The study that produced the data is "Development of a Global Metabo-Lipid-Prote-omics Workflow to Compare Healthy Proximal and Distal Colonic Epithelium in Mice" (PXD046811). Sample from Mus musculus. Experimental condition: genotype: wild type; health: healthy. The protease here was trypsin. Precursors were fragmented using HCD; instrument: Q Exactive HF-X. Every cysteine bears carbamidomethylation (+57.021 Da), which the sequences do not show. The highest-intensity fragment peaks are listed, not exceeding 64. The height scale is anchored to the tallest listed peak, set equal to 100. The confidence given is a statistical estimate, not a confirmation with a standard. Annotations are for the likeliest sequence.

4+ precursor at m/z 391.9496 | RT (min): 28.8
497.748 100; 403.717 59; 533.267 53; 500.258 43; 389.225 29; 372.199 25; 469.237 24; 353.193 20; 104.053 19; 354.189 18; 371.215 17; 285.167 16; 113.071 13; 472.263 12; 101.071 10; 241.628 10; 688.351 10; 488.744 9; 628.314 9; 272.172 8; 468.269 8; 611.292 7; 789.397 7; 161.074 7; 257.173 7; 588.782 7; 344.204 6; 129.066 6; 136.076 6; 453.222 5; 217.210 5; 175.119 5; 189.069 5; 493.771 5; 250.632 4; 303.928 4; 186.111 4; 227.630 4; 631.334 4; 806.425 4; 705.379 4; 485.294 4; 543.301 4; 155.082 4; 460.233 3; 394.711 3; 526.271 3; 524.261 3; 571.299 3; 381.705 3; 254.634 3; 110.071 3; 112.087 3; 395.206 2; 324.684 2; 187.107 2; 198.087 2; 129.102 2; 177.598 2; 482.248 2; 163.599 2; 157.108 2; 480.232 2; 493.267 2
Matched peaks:
- y1 +R, 175.119
- y2 +P, 272.172
- y4 +GR, 485.294
- y5(2+) +Y, 324.684
- y6 +G, 705.379
- y6(2+), 353.193
- y7 +T, 806.425
- y7(2+), 403.717
- y8(2+) +M, 469.237
- y9(2+) +G, 497.748
- y10(2+) +A, 533.267
- b3 +RGA, 285.167
- b4 +S, 372.199
- b5 +Q, 500.258
- b5(2+), 250.632
- b6 +A, 571.299
- b7 +G, 628.314
- y1-18, 157.108
- y4-17, 468.269
- y5-17, 631.334
- y6-17, 688.351
- y7-17, 789.397
- y7-18(2+), 394.711
- y7-17(2+), 395.206
- y8-18(2+), 460.233
- y9-18(2+), 488.744
- y10-18(2+), 524.261
- y11-17(2+), 588.782
- b4-18, 354.189
- b4-18(2+), 177.598
- b5-18, 482.248
- b5-18(2+), 241.628
- b7-17, 611.292
- a3, 257.173
- a4, 344.204
- a5, 472.263
- a6, 543.301
- int(GA), 129.066
- int(GM-28), 161.074
- int(GM), 189.069
- Imm-Q, 101.071
- Imm-M, 104.053
- Imm-R-17, 112.087
- Imm-Y, 136.076
Best hit: RGASQAGMTGYGRPR (confident, 99%)
Mods: none | Calculated monoisotopic mass: 1563.7688 Da | Intensity explained: 83% | Cleavages seen: 11 of 14 | Protein: Transgelin (Tagln, P37804) | Residues: 183-197 | Observed mass: 1563.769 Da | Termini: one end was not made by the enzyme